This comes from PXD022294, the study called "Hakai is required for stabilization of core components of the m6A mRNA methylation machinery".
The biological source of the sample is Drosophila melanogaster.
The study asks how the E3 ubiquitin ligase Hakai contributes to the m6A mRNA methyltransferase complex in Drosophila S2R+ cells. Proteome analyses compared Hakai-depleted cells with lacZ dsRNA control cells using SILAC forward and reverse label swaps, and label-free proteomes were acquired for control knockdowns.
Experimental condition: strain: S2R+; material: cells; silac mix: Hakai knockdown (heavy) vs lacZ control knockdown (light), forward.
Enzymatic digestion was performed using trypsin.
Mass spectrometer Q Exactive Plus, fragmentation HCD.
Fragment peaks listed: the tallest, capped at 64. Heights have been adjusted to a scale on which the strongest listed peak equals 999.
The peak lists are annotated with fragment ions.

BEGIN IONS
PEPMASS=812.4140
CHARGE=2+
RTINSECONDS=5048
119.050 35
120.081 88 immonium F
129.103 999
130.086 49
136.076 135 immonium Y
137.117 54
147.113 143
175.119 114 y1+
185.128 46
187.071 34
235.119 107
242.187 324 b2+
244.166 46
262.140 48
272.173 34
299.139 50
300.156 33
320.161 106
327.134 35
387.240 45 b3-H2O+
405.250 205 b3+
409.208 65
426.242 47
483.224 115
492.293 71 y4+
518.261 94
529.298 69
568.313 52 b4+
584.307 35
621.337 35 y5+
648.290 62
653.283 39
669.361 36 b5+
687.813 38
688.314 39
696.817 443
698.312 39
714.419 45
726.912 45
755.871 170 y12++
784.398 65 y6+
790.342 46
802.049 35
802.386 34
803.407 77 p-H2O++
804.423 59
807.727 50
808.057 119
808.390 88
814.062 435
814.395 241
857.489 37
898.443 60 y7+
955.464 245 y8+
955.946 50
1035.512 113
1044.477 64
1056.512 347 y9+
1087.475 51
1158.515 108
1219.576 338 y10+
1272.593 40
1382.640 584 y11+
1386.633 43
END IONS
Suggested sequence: LKYYTGNYEAFVR (firm, 99%)
Mods: none | Molecular formula: C77H110N18O21 | Monoisotopic mass: 1622.8093 Da | Mass error: +2.6 ppm | Matched intensity: 39% | Backbone bonds with an ion: 10 of 12 | Protein: ATP-binding cassette sub-family F member 2 (Dmel\CG9281, Q9VXR5) | Protein positions: 293-305